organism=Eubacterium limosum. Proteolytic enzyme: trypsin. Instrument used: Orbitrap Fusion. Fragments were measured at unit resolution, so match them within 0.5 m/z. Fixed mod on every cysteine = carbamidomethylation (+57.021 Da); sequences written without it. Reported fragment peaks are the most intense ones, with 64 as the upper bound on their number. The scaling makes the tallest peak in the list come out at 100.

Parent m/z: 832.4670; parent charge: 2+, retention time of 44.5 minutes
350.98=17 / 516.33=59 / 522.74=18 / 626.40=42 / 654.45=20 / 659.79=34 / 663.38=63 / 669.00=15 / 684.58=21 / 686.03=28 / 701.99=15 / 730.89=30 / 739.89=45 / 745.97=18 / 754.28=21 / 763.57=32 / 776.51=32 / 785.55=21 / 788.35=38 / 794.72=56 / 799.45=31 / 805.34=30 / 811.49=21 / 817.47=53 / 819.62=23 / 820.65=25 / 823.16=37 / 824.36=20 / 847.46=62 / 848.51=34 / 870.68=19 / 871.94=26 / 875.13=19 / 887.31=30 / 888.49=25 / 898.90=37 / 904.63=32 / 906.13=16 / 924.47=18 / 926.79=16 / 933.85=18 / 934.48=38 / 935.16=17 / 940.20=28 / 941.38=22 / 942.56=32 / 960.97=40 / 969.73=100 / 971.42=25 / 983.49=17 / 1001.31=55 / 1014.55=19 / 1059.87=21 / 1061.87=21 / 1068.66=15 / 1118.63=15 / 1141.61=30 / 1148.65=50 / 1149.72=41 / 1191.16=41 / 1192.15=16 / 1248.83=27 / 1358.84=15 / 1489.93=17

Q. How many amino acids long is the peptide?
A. 15 residues in total.

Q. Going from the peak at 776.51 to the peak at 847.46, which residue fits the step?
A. The gap equals 70.95 and corresponds to alanine (A), which has a residue mass of 71.04.

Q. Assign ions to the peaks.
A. y4 or b5 = 516.33, y5 = 663.38, y6 = 776.51, b8-H2O = 799.45, b8 = 817.47, prec-H2O(2+) = 823.16, y7 = 847.46, y7+i = 848.51, b10-H2O = 983.49, y10 = 1148.65, y10+i = 1149.72, b13-H2O = 1358.84, b14 = 1489.93

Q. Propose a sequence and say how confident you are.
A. DTSLVSTIALFDLLR (99%)